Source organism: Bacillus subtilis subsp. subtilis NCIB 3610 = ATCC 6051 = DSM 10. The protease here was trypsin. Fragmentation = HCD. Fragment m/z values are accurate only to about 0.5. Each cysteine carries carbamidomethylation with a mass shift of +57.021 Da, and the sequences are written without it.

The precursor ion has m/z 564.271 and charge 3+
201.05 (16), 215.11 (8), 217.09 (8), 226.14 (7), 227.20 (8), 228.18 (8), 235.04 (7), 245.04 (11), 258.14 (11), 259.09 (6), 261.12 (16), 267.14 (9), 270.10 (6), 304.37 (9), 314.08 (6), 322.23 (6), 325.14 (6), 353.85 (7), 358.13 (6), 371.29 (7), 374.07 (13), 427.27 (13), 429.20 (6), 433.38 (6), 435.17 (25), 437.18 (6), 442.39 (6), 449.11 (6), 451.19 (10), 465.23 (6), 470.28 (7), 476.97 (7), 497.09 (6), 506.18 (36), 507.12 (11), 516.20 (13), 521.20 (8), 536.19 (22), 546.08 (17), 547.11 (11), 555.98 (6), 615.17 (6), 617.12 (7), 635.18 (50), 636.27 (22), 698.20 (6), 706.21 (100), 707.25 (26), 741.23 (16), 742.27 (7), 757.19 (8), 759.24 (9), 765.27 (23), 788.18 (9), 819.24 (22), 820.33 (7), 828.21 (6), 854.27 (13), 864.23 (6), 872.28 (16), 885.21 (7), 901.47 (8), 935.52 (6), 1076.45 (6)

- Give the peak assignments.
  * 706.21 = y6
* 635.18 = y5
* 506.18 = y4
* 707.25 = y6 isotope
* 435.17 = y3
* 819.24 = y7
* 636.27 = y5 isotope
* 741.23 = b8-H2O
* 872.28 = b9
* 854.27 = b9-H2O
* 516.20 = b5
* 507.12 = y4 isotope
* 258.14 = b3
* 759.24 = b8
* 742.27 = b8-H2O isotope
* 820.33 = y7 isotope
* 617.12 = y5-H2O
* 615.17 = b6
* 1076.45 = y10

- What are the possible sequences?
  AADEEVGSLIAEAMER
Confidence in the match: firm